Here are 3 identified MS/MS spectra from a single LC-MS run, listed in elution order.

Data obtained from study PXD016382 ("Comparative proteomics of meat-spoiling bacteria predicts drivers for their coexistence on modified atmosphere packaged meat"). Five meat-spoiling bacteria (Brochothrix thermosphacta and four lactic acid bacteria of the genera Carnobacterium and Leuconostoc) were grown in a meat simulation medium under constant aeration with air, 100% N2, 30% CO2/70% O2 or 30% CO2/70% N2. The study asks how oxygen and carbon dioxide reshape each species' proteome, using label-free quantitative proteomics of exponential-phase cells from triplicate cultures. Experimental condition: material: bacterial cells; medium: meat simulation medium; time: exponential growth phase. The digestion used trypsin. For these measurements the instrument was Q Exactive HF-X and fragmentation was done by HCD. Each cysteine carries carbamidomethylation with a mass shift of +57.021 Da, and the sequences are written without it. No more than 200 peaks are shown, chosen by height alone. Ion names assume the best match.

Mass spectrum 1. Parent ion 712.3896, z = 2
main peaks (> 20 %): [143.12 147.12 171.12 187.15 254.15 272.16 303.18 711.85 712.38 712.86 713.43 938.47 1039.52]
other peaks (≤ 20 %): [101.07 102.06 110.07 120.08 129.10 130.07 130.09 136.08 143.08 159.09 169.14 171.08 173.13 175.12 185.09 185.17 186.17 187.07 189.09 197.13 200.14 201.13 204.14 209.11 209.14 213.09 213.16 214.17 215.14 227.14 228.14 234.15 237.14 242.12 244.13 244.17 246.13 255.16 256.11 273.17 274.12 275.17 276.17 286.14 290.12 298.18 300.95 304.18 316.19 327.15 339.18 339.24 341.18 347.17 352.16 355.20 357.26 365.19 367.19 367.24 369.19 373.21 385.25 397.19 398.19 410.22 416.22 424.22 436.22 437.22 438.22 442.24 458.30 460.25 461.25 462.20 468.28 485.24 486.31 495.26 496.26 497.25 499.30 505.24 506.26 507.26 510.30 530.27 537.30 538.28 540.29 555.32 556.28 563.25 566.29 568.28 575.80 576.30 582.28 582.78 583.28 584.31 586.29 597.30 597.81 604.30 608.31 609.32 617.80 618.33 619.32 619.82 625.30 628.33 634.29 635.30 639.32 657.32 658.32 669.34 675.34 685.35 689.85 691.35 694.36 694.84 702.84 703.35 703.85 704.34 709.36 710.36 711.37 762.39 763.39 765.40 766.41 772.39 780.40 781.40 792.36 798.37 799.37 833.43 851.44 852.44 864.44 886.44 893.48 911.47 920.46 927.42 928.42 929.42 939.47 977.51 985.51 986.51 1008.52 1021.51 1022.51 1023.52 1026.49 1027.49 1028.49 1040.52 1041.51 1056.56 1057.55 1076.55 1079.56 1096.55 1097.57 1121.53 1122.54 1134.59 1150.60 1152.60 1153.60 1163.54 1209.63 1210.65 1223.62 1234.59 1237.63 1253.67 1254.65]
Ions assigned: 147.12 is y1, 365.19 is y2, 436.22 is y3, 507.26 is y4, 608.31 is y5, 709.36 is y6, 780.40 is y7, 851.44 is y8, 938.47 is y9, 1039.52 is y10, 1152.60 is y11, 171.12 is b2, 272.16 is b3, 385.25 is b4, 129.10 is y1-H2O, 130.09 is y1-NH3, 347.17 is y2-H2O, 691.35 is y6-H2O, 762.39 is y7-H2O, 833.43 is y8-H2O, 920.46 is y9-H2O, 1021.51 is y10-H2O, 1134.59 is y11-H2O, 618.33 is y12-H2O²⁺, 254.15 is b3-H2O, 367.24 is b4-H2O, 555.32 is b6-H2O, 143.12 is a2, 244.17 is a3, 357.26 is a4, 143.08 is int AA, 171.08 is int TS-H2O, 187.15 is int IT-CO, 189.09 is int TS, 197.13 is int IT-H2O, 215.14 is int IT, 244.13 is int AAT, 290.12 is int AW[+31.9898], 298.18 is int TIT-H2O, 316.19 is int TIT, 462.20 is int TAAW[+31.9898], 159.09 is W immonium, 255.16 is b3-H2O iso1, 273.17 is b3 iso1, 437.22 is y3 iso1, 609.32 is y5 iso1, 710.36 is y6 iso1, 711.37 is y6 iso2, 763.39 is y7-H2O iso1, 781.40 is y7 iso1, 852.44 is y8 iso1, 939.47 is y9 iso1, 1022.51 is y10-H2O iso1, 1040.52 is y10 iso1, 1153.60 is y11 iso1
Putative IDs: {"GITITSAATTAAW[+31.9898]K": "90%"}
PTMs: dioxidation on W13
Calculated monoisotopic mass: 1422.7355 Da
Taxon: Brochothrix thermosphacta

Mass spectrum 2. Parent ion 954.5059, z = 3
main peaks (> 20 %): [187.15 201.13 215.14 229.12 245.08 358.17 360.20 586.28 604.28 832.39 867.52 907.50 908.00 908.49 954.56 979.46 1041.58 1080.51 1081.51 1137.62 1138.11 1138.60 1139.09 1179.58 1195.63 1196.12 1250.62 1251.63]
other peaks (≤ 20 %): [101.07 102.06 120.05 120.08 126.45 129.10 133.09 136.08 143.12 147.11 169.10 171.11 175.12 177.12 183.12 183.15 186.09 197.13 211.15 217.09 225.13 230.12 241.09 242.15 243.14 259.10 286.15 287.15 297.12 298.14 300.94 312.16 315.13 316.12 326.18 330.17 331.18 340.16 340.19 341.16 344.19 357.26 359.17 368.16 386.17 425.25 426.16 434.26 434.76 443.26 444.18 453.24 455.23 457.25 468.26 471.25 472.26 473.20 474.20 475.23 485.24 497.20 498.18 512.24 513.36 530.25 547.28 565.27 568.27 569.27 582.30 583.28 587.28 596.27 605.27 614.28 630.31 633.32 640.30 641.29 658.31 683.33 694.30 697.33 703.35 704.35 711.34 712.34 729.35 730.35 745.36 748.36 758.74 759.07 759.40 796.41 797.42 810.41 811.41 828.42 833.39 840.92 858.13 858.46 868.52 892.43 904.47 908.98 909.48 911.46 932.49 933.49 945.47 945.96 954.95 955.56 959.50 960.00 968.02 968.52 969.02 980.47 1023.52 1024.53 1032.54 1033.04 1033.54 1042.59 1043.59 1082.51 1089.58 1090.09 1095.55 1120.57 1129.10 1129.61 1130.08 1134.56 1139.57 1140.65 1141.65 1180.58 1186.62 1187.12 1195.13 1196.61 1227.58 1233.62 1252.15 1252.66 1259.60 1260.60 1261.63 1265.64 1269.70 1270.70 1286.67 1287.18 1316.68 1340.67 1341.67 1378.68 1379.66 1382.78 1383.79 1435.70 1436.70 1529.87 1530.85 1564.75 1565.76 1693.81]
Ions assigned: 147.11 is y1, 357.26 is y3, 513.36 is y4, 867.52 is y8, 434.26 is y8²⁺, 1041.58 is y10, 1140.65 is y11, 1269.70 is y12, 1382.78 is y13, 968.02 is y17²⁺, 1032.54 is y18²⁺, 1137.62 is y20²⁺, 229.12 is b2, 358.17 is b3, 471.25 is b4, 586.28 is b5, 683.33 is b6, 796.41 is b7, 129.10 is y1-H2O, 959.50 is y17-NH3²⁺, 1129.10 is y20-NH3²⁺, 1186.62 is y21-NH3²⁺, 340.16 is b3-H2O, 453.24 is b4-H2O, 568.27 is b5-H2O, 201.13 is a2, 330.17 is a3, 443.26 is a4, 326.18 is int LDP, 340.19 is int PIE, 485.24 is int IEQN, 582.30 is int PIEQN, 745.36 is int PIEQNY, 101.07 is Q immonium, 102.06 is E immonium, 120.08 is F immonium, 136.08 is Y immonium, 230.12 is b2 iso1, 331.18 is a3 iso1, 341.16 is b3-H2O iso1, 359.17 is b3 iso1, 434.76 is y8²⁺ iso1, 472.26 is b4 iso1, 587.28 is b5 iso1, 797.42 is b7 iso1, 868.52 is y8 iso1, 960.00 is y17-NH3²⁺ iso1, 968.52 is y17²⁺ iso1, 969.02 is y17²⁺ iso2, 1033.04 is y18²⁺ iso1, 1033.54 is y18²⁺ iso2, 1042.59 is y10 iso1, 1043.59 is y10 iso2, 1129.61 is y20-NH3²⁺ iso1, 1138.11 is y20²⁺ iso1, 1138.60 is y20²⁺ iso2, 1139.09 is y20²⁺ iso3, 1141.65 is y11 iso1, 1187.12 is y21-NH3²⁺ iso1, 1270.70 is y12 iso1, 1383.79 is y13 iso1
Putative IDs: {"LDELDPIEQNYFLEVSSPGAERPLK selected as M+2": "95%"}
PTMs: none
Calculated monoisotopic mass: 2858.4338 Da
Taxon: Brochothrix thermosphacta

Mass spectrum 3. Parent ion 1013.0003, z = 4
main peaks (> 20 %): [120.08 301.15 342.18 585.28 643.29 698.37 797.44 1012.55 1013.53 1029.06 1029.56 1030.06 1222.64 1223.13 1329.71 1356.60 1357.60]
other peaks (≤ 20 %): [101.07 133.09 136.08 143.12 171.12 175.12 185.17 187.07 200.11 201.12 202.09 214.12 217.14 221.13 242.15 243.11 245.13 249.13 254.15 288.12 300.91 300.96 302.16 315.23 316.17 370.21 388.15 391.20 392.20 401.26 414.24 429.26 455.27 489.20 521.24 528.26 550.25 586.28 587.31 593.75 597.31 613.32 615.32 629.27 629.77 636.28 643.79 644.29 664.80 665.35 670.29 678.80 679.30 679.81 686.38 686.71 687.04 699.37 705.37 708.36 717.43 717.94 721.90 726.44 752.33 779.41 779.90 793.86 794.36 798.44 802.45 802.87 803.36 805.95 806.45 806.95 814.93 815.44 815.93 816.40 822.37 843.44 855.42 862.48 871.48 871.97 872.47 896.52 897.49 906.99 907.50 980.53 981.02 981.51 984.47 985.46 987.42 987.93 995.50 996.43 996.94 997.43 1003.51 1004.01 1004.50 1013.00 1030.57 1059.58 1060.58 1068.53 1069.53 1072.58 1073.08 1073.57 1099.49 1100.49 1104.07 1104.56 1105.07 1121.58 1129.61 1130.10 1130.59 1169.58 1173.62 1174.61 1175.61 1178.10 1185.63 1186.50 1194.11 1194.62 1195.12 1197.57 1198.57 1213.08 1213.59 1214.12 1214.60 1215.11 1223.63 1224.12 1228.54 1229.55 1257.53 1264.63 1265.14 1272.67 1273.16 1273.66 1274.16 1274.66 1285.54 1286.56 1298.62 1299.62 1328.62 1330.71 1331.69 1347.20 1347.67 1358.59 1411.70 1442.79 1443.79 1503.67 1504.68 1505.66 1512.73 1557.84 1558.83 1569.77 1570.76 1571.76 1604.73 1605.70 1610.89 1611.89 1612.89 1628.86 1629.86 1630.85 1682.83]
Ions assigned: 175.12 is y1, 391.20 is y3, 528.26 is y4, 585.28 is y5, 698.37 is y6, 797.44 is y7, 1059.58 is y9, 1173.62 is y10, 587.31 is y10²⁺, 1329.71 is y12, 1442.79 is y13, 721.90 is y13²⁺, 1557.84 is y14, 779.41 is y14²⁺, 1628.86 is y15, 814.93 is y15²⁺, 871.48 is y16²⁺, 906.99 is y17²⁺, 980.53 is y18²⁺, 1029.06 is y19²⁺, 686.38 is y19³⁺, 1072.58 is y20²⁺, 1194.11 is y22²⁺, 1222.64 is y23²⁺, 1273.16 is y24²⁺, 171.12 is b2, 242.15 is b3, 370.21 is b4, 708.36 is b7, 855.42 is b8, 984.47 is b9, 1099.49 is b10, 550.25 is b10²⁺, 1228.54 is b11, 643.29 is b12²⁺, 1356.60 is b13, 678.80 is b13²⁺, 1503.67 is b14, 752.33 is b14²⁺, 1604.73 is b15, 802.87 is b15²⁺, 996.43 is b19²⁺, 1214.12 is y23-NH3²⁺, 1264.63 is y24-NH3²⁺, 670.29 is b13-NH3²⁺, 793.86 is b15-H2O²⁺, 822.37 is b16-H2O²⁺, 987.42 is b19-H2O²⁺, 143.12 is a2, 187.07 is int EG, 200.11 is int AQ, 202.09 is int NS, 214.12 is int VN, 217.14 is int PF-CO, 221.13 is int FT-CO, 243.11 is int QN, 245.13 is int PF, 249.13 is int FT, 288.12 is int TGE, 316.17 is int PFA, 388.15 is int GENS, 429.26 is int PFAI, 101.07 is Q immonium, 120.08 is F immonium, 136.08 is Y immonium, 392.20 is y3 iso1, 586.28 is y5 iso1, 643.79 is b12²⁺ iso1, 644.29 is b12²⁺ iso2, 679.30 is b13²⁺ iso1, 679.81 is b13²⁺ iso2, 686.71 is y19³⁺ iso1, 699.37 is y6 iso1, 794.36 is b15-H2O²⁺ iso1, 798.44 is y7 iso1, 803.36 is b15²⁺ iso1, 815.44 is y15²⁺ iso1, 871.97 is y16²⁺ iso1, 907.50 is y17²⁺ iso1, 987.93 is b19-H2O²⁺ iso1, 996.94 is b19²⁺ iso1, 997.43 is b19²⁺ iso2, 1029.56 is y19²⁺ iso1, 1030.06 is y19²⁺ iso2, 1030.57 is y19²⁺ iso3, 1060.58 is y9 iso1, 1073.08 is y20²⁺ iso1, 1100.49 is b10 iso1, 1194.62 is y22²⁺ iso1, 1195.12 is y22²⁺ iso2, 1223.13 is y23²⁺ iso1, 1223.63 is y23²⁺ iso2, 1224.12 is y23²⁺ iso3, 1229.55 is b11 iso1, 1265.14 is y24-NH3²⁺ iso1, 1273.66 is y24²⁺ iso1, 1274.16 is y24²⁺ iso2, 1274.66 is y24²⁺ iso3, 1330.71 is y12 iso1, 1357.60 is b13 iso1, 1443.79 is y13 iso1, 1504.68 is b14 iso1, 1558.83 is y14 iso1, 1629.86 is y15 iso1
Putative IDs: {"VAAQNSHFEDEGAFTGENSPFAIADLGVNYVVIGHSER selected as M+1": "99%"}
PTMs: none
Calculated monoisotopic mass: 4046.9035 Da
Taxon: Brochothrix thermosphacta